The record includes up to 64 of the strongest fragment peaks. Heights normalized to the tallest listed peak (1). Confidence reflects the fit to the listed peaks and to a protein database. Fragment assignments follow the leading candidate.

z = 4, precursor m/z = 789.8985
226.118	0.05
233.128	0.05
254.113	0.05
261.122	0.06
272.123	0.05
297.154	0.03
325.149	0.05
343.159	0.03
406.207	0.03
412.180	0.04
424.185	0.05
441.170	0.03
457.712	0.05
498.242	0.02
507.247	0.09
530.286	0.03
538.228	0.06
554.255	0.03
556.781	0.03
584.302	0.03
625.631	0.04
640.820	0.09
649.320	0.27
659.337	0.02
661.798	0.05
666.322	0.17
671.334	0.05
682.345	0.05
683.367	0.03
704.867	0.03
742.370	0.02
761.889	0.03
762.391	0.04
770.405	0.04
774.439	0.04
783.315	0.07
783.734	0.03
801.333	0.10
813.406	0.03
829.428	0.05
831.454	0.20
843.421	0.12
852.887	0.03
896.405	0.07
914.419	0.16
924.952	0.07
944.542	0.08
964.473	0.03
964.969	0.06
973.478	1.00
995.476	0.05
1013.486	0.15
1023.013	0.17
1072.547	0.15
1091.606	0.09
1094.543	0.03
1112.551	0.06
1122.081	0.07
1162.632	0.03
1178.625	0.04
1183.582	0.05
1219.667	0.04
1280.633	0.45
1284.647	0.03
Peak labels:
530.29 y4
829.43 y7 +GLE
1183.58 y10 +PQE
1280.63 y11 +P
640.82 y11²⁺
704.87 y12²⁺ +K
761.89 y13²⁺ +N
843.42 y14²⁺ +Y
924.95 y15²⁺ +Y
973.48 y16²⁺ +P
649.32 y16³⁺
1023.01 y17²⁺ +V
682.35 y17³⁺
1072.55 y18²⁺ +V
1122.08 y19²⁺ +V
1178.63 y20²⁺ +L
272.12 b3 +EAA
343.16 b4 +A
801.33 b10
914.42 b11 +L
1013.49 b12 +V
1112.55 b13 +V
964.47 y16-H2O²⁺
964.97 y16-NH3²⁺
254.11 b3-H2O
325.15 b4-H2O
412.18 b5-H2O
896.41 b11-H2O
995.48 b12-H2O
1094.54 b13-H2O
226.12 int. PQ
233.13 int. PY-CO
261.12 int. PY
406.21 int. YNK
424.19 int. PYY
538.23 int. PYYN
666.32 int. PYYNK
762.39 y13²⁺+i
ID: EAAASGADGALVVVPYYNKPPQEGLEAHFR
Conf.: very strong, 99%
Modified residues: none | Error: -0.9 ppm | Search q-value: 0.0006 | Neutral mass: 3155.565 Da | Order not shown by the fragments: E1-A3, S5-A10, P21-E23, G24-E26, A27-R30

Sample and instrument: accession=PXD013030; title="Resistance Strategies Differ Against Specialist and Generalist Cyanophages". Experimental condition: organism: Synechococcus; treatment: cyanophage infection. The protease here was trypsin. Instrument: Q Exactive; fragmentation: HCD.